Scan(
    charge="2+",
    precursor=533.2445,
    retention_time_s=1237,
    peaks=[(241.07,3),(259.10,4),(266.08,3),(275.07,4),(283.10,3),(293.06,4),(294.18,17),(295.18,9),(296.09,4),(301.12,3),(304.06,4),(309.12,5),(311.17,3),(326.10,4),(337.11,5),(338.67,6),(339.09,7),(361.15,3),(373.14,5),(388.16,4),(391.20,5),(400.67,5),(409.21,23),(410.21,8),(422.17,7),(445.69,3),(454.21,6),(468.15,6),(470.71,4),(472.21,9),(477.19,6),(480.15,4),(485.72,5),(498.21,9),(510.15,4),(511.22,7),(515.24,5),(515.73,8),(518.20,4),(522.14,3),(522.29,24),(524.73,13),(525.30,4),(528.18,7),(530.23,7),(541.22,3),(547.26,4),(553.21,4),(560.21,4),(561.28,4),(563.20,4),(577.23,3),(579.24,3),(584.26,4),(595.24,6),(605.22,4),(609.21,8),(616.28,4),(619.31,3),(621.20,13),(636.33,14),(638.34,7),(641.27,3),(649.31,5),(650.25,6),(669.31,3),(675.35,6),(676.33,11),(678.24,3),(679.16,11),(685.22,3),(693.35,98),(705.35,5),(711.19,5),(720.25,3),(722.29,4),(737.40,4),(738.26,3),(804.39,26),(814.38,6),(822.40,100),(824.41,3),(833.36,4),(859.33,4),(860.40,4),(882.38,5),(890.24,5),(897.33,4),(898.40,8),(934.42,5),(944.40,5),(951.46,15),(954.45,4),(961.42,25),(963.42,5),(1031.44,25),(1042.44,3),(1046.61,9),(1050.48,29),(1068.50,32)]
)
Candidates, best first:
- NEEGNIDFK 0.99
Mods: none
Chemical formula: C45H68N12O18
Calculated mass: 1064.4775 Da
Explained intensity: 42%
Cleavages seen: 7 of 8
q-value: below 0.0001
Protein: Asparagine--tRNA ligase (asnS, A0A1M5TF72)
Location: 183-191
Neutral mass: 1064.474 Da
Marked peaks: 294.18 = y(2) | 301.12 = internal-EGN | 338.67 = y(6)-NH3++ | 373.14 = b(3) | 391.20 = y(3)-H2O | 409.21 = y(3) | 522.29 = y(4) | 524.73 = prec-NH3++ | 619.31 = y(5)-NH3 | 636.33 = y(5) | 675.35 = y(6)-H2O | 676.33 = y(6)-NH3 | 693.35 = y(6) | 804.39 = y(7)-H2O | 822.40 = y(7) | 934.42 = y(8)-NH3 | 951.46 = y(8)

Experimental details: The sample material stems from Flavobacterium johnsoniae. Peptides were generated by digestion with trypsin. For these measurements the instrument was timsTOF Pro.